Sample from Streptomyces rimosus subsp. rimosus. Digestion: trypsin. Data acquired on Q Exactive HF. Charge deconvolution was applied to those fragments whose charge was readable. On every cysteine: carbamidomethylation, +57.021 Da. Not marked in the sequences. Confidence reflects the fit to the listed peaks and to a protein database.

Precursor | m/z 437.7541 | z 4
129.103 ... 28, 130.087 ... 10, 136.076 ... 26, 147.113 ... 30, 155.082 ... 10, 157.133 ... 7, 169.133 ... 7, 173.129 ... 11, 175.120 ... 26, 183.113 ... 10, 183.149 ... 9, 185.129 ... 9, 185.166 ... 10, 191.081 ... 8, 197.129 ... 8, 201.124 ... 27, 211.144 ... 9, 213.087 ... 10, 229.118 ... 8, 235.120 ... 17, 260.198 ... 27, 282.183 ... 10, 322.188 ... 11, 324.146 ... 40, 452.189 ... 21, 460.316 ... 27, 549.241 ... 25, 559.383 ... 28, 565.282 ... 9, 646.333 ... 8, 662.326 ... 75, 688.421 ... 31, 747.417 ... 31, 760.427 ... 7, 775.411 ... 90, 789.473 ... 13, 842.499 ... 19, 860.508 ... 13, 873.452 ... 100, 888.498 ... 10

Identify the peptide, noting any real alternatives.
1. LPHAAGDLIATEVTVLK | 99%

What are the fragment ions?
147.113 -> y1+; 260.198 -> y2+; 460.316 -> y4+; 559.383 -> y5+; 688.421 -> y6+; 789.473 -> y7+; 860.508 -> y8+; 211.144 -> b2+; 662.326 -> b7+; 775.411 -> b8+; 888.498 -> b9+; 129.103 -> y1-H2O+; 130.087 -> y1-NH3+; 842.499 -> y8-H2O+; 760.427 -> y15-H2O++; 183.149 -> a2+; 747.417 -> a8+; 157.133 -> internal IA-CO; 173.129 -> internal VT-CO; 183.113 -> internal VT-H2O; 185.129 -> internal IA; 201.124 -> internal VT; 229.118 -> internal DL; 235.120 -> internal PH; 549.241 -> internal PHAAGD

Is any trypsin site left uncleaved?
Zero.

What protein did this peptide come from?
Phosphoglycerate kinase (pgk, A0ABY3ZB14), residues 168 to 184.

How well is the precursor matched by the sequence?
That is an error of -0.4 ppm, since the calculated m/z is 437.7543.

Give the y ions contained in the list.
y1, y2, y4, y5, y6, y7 and y8.